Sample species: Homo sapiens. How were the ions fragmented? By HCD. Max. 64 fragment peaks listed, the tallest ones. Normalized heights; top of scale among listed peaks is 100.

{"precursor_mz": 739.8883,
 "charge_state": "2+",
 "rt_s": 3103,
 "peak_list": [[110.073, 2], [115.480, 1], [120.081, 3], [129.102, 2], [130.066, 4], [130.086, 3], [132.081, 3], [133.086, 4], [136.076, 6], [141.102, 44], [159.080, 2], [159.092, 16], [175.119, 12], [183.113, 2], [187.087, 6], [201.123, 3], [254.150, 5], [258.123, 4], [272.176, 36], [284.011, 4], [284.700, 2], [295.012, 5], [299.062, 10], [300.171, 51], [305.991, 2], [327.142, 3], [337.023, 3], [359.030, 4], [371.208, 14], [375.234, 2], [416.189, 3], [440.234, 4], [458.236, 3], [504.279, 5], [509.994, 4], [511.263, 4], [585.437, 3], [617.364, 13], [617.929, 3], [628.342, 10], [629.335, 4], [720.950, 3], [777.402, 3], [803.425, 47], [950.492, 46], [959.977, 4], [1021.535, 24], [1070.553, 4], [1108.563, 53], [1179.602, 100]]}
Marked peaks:
m/z 120.081: imm. F
m/z 159.092: imm. W
m/z 175.119: y1
m/z 183.113: internal-TV-H2O
m/z 201.123: internal-TV
m/z 258.123: internal-WA
m/z 272.176: a2
m/z 300.171: b2
m/z 371.208: b3
m/z 375.234: y3
m/z 440.234: b4-H2O
m/z 458.236: b4
m/z 504.279: y4
m/z 511.263: y9++
m/z 617.364: y5
m/z 803.425: y7
m/z 950.492: y8
m/z 1021.535: y9
m/z 1108.563: y10
m/z 1179.602: y11
Top candidate: IWASAFGEIETVR, probability 0.99
Mods: none
Molecular formula: C68H103N17O20
Precursor error: +3.7 ppm
Observed mass: 1477.762 Da